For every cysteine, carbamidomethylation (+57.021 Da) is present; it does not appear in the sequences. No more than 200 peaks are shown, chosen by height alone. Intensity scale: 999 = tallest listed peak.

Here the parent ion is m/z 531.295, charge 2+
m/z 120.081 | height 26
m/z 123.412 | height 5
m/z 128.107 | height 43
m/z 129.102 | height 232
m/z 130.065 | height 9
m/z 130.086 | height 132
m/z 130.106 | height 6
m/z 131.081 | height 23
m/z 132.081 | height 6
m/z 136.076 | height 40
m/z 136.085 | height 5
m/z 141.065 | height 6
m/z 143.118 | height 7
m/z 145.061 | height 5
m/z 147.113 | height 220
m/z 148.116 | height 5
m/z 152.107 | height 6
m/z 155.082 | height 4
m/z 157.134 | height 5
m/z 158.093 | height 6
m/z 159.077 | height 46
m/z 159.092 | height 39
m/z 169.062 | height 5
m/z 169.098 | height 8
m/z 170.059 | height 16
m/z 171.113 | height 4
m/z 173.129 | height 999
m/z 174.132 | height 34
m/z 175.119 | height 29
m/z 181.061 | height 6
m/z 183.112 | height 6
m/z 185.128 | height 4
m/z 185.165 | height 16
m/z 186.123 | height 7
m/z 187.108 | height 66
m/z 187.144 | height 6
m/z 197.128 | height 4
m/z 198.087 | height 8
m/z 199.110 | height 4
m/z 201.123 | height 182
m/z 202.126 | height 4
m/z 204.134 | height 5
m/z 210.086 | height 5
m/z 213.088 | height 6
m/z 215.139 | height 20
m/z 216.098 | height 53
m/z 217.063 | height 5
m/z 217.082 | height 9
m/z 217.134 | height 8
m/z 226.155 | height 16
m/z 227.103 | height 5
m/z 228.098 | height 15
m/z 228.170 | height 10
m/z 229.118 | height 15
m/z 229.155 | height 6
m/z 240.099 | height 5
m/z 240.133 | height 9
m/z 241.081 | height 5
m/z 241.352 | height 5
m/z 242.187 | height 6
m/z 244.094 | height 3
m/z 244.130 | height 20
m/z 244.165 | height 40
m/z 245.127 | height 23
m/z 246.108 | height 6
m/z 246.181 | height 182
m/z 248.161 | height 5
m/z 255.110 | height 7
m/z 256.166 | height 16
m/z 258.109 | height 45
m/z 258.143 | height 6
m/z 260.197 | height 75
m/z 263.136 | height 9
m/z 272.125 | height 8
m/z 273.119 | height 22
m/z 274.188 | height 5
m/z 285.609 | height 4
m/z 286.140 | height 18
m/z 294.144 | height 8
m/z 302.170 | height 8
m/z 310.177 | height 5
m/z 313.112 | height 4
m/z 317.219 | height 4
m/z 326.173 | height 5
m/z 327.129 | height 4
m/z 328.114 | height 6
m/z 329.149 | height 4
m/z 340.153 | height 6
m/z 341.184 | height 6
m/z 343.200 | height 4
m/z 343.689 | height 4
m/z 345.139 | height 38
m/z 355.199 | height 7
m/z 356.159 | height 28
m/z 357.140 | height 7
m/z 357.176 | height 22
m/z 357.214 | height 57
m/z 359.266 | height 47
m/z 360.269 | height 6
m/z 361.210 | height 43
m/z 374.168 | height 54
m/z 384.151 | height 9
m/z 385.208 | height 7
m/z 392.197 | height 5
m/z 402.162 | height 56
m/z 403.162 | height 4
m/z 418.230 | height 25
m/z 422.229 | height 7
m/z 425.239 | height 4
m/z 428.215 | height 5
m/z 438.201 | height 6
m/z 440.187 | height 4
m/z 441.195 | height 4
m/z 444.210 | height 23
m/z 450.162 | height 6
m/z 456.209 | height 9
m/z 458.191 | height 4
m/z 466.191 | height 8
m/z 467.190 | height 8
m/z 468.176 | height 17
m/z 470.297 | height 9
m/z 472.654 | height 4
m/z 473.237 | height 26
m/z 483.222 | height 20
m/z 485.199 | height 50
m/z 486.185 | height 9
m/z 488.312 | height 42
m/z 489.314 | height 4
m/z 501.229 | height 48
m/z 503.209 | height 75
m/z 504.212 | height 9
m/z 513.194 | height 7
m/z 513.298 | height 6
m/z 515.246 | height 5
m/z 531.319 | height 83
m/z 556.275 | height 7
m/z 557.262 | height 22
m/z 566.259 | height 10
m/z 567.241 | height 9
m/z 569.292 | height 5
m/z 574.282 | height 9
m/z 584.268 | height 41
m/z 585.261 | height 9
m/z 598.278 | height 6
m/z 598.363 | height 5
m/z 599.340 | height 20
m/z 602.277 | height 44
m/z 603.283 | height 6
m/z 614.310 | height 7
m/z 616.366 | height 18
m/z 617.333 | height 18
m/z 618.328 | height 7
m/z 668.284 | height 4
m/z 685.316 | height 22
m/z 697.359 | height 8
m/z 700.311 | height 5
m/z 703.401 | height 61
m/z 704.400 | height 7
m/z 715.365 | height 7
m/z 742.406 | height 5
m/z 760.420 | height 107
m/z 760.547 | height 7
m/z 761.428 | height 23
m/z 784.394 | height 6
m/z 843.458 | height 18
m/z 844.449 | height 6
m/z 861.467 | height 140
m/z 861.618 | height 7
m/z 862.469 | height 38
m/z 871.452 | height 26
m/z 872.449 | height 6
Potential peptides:
#1 SLTGSQEVIK - 0.99
Calculated mass: 1060.5764 Da
Share of listed intensity explained: 64%
Cleavages seen: 8 of 9
Source protein: Oligopeptide/dipeptide ABC transporter, permease protein (TDE_1073, Q73NS9)
Neutral mass: 1060.575 Da
Interpreted peaks:
173.129	a2
129.102	y1-H2O
147.113	y1
201.123	b2
861.467	y8
130.086	y1-NH3
760.420	y7
260.197	y2
703.401	y6
402.162	internal-GSQE
374.168	internal-TGSQ
216.098	internal-SQ
359.266	y3
159.077	internal-TG
258.109	internal-QE
488.312	y4
862.469	y8 iso1
345.139	internal-SQE
174.132	a2 iso1
444.210	internal-SQEV
131.081	internal-TG-CO
761.428	y7 iso1
357.176	internal-QEV
273.119	internal-GSQ
685.316	b7-H2O
557.262	b6-NH3
215.139	internal-LT
599.340	y5-NH3
843.458	y8-H2O
616.366	y5
228.098	internal-TGS-H2O
229.118	internal-EV
470.297	y4-H2O
574.282	b6
302.170	b3
198.087	internal-SQ-H2O
255.110	internal-GSQ-H2O
556.275	b6-H2O
422.229	y8-H2O(2+)
704.400	y6 iso1
246.108	internal-TGS
141.065	internal-TG-H2O
130.106	y1-H2O iso1
341.184	b4-H2O
183.112	b2-H2O
360.269	y3 iso1
242.187	y2-H2O
844.449	y8-NH3
187.144	internal-LT-CO
145.061	internal-GS
148.116	y1 iso1
742.406	y7-H2O
428.215	b5-H2O
240.099	internal-QE-H2O
489.314	y4 iso1
197.128	internal-LT-H2O
403.162	internal-GSQE iso1
343.200	y6-H2O(2+)
343.689	y6-NH3(2+)
327.129	internal-SQE-H2O
202.126	b2 iso1

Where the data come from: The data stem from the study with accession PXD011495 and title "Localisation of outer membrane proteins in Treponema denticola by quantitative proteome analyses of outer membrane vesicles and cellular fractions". Species of origin: Treponema denticola ATCC 35405. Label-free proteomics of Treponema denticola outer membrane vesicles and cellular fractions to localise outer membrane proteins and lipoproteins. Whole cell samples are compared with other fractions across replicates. Sample conditions: strain: ATCC 35405. Digestion: trypsin. Instrument for these spectra: Q Exactive.